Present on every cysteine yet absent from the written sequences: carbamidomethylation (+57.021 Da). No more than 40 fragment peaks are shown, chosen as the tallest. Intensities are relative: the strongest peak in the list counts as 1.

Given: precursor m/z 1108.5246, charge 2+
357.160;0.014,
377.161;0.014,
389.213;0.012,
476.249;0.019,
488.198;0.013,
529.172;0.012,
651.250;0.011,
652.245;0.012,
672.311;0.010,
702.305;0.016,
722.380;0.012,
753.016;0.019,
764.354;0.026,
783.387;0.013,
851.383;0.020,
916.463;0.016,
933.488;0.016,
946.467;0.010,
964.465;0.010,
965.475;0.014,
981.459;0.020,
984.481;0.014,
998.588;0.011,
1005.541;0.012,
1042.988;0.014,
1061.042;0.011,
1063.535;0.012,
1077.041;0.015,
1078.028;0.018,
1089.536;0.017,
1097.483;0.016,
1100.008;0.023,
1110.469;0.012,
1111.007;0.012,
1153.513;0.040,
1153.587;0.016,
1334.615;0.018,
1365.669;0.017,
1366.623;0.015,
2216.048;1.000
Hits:
1. MPMQYLSLVGDM[Oxidation]GSTLSGGQK (99%)
Formula: C93H154N24O32S3
Calculated monoisotopic mass: 2215.0323 Da
Share of listed intensity explained: 79%
Cleavages seen: 10 of 20
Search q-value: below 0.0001
Observed mass: 2215.035 Da
Residues the ladder does not order: P2-Q4, G10-D11, M12-L16, G18-K21
Peak identities: 389.213: y4; 476.249: y5; 488.198: b4; 651.250: b5; 764.354: b6; 783.387: y16(2+); 851.383: b7; 946.467: b8-H2O; 964.465: b8; 981.459: y10; 1042.988: y20(2+); 1063.535: b9; 1100.008: parent-NH3(2+); 1153.513: y12; 1365.669: y14; 2216.048: parent

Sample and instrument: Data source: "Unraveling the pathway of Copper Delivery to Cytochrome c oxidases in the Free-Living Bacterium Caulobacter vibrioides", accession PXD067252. The biological material was derived from Caulobacter vibrioides NA1000. Conditions of this sample: strain: NA1000; material: whole cells. Digestion of the proteins employed trypsin. Instrument | timsTOF Pro.